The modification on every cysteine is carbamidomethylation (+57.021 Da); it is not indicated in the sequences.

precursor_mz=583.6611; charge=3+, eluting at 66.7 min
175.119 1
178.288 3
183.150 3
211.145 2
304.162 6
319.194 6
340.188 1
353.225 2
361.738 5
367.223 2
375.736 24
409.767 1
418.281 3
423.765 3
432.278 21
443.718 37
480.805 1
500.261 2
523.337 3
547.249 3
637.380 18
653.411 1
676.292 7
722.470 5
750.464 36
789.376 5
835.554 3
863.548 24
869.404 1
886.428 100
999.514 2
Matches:
1. GRPIVNLLPLEQDER - 99%
Precursor error: +1.9 ppm; Explained intensity: 96%; Cleavages seen: 9 of 14; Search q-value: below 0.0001; Protein: DNA gyrase subunit A (gyrA, P0AES4); Taxon: Escherichia coli; Precursor neutral mass: 1747.961 Da; Order taken from the database: G1-V5, Q12-D13
Fragment ions: 175.119 is y1, 183.150 is int(PI-CO), 211.145 is int(PI), 304.162 is y2, 319.194 is b6++, 340.188 is int(PLE), 367.223 is b7-NH3++, 375.736 is b7++, 423.765 is b8-NH3++, 432.278 is b8++, 443.718 is y7++, 480.805 is b9++, 500.261 is y8++, 523.337 is b5, 547.249 is y4, 637.380 is b6, 676.292 is y5, 722.470 is a7, 750.464 is b7, 789.376 is y6, 835.554 is a8, 863.548 is b8, 869.404 is y7-NH3, 886.428 is y7, 999.514 is y8

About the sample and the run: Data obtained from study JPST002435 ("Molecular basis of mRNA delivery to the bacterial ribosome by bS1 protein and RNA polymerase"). The sample was sourced from Escherichia coli. Sample conditions: fraction: peptide SEC fraction 10. Enzymatic digestion was performed using trypsin. Peptides were fragmented with HCD and the spectra were recorded on Orbitrap Fusion Lumos.